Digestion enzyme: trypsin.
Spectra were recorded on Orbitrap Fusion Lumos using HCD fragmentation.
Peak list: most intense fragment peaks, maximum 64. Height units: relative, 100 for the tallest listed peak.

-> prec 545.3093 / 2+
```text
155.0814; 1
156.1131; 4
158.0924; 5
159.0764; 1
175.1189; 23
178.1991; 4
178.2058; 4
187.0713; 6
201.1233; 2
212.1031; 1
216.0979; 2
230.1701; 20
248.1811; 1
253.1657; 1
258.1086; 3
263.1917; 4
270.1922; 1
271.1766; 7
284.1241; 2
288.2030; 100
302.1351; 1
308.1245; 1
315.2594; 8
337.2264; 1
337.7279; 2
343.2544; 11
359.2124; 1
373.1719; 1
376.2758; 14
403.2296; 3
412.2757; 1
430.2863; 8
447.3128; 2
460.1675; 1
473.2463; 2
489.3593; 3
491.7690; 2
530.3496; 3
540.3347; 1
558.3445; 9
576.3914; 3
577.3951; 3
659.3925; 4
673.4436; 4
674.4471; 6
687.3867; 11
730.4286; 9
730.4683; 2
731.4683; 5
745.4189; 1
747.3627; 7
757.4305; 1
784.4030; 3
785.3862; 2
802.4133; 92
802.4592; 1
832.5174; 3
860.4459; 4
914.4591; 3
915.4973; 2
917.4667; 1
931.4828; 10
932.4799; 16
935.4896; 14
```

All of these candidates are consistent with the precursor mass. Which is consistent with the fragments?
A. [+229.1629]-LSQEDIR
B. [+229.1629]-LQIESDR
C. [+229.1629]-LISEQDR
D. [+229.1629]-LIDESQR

Answer: A
Number of matched b and y ions: 10 for A, 4 for B, 4 for C and 4 for D.

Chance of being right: 90%
Identified fragments:
175.1189  y1
288.2030  y2
403.2296  y3
747.3627  y6
343.2544  b1
430.2863  b2
558.3445  b3
687.3867  b4
802.4133  b5
915.4973  b6
158.0924  y1-NH3
270.1922  y2-H2O
271.1766  y2-NH3
412.2757  b2-H2O
540.3347  b3-H2O
784.4030  b5-H2O
785.3862  b5-NH3
315.2594  a1
530.3496  a3
659.3925  a4
216.0979  int SQ
258.1086  int QE
460.1675  int SQED
230.1701  whole tag